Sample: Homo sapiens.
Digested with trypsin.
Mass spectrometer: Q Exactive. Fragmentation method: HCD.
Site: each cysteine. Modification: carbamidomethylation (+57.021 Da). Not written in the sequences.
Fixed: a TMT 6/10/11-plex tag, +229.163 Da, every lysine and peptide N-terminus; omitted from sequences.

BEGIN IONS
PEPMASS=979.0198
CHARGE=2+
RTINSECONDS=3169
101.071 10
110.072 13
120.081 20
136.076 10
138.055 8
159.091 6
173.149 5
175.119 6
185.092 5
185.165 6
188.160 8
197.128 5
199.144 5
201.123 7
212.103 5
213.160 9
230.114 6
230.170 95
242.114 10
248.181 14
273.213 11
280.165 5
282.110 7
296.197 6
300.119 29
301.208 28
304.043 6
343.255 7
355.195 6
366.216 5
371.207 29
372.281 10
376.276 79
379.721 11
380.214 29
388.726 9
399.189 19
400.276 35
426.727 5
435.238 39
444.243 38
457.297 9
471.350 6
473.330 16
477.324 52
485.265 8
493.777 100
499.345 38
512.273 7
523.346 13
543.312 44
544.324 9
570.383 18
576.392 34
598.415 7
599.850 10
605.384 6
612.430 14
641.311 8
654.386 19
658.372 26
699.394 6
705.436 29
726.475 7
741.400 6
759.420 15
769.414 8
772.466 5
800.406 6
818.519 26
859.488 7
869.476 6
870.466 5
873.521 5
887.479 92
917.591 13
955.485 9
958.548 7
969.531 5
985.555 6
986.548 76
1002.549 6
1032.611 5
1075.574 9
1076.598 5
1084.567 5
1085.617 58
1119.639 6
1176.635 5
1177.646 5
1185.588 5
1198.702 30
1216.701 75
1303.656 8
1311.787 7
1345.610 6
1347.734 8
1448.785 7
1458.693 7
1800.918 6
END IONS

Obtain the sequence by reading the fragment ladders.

Given a precursor m/z of 979.0198 and a charge of 2+, the neutral mass equals 1956.025 Da.

y ladder, read from the C-terminal end, beginning with water plus a proton (19.018):
y1 376.276: +357.258 = K(+229.16)
y2 523.346: +147.070 = F
y3 654.386: +131.040 = M
y4 769.414: +115.028 = D
y5 955.485: +186.071 = W
y7 1185.588: +230.103 = a gap consistent with E + T, or M + V
y8 1345.610: +160.022 = C(+57.02)
y9 1458.693: +113.083 = L/I
Final y -> MH+: 498.34 = a gap consistent with L/I + R, after taking off the terminal +229.16

b ladder, read from the N-terminal end, beginning with a proton (1.007):
b1 301.208: +300.201 = A with the terminal +229.16
b2 400.276: +99.068 = V
b3 499.345: +99.069 = V
b4 612.430: +113.085 = L/I
b5 772.466: +160.036 = C(+57.02)
b7 1002.549: +230.083 = a gap consistent with E + T
b9 1303.656: +301.107 = a gap consistent with D + W
Remainder from the last b ion to MH+ minus water: 635.37 = a gap of unknown composition

These steps get as far as AVVLC[230.083]WDMFK, leaving the gaps open. Read L as L or I.

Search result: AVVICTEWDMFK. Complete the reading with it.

- TE: calculated 230.090, observed 230.083
The peptide's calculated mass is 1956.025 Da.

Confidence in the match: almost certain, 99%
Explained peaks: 376.276 -> y1+ | 523.346 -> y2+ | 654.386 -> y3+ | 769.414 -> y4+ | 955.485 -> y5+ | 1185.588 -> y7+ | 1345.610 -> y8+ | 1458.693 -> y9+ | 301.208 -> b1+ | 400.276 -> b2+ | 499.345 -> b3+ | 612.430 -> b4+ | 772.466 -> b5+ | 1002.549 -> b7+ | 1303.656 -> b9+ | 273.213 -> a1+ | 372.281 -> a2+ | 471.350 -> a3+ | 120.081 -> imm. F | 159.091 -> imm. W | 230.170 -> intact tag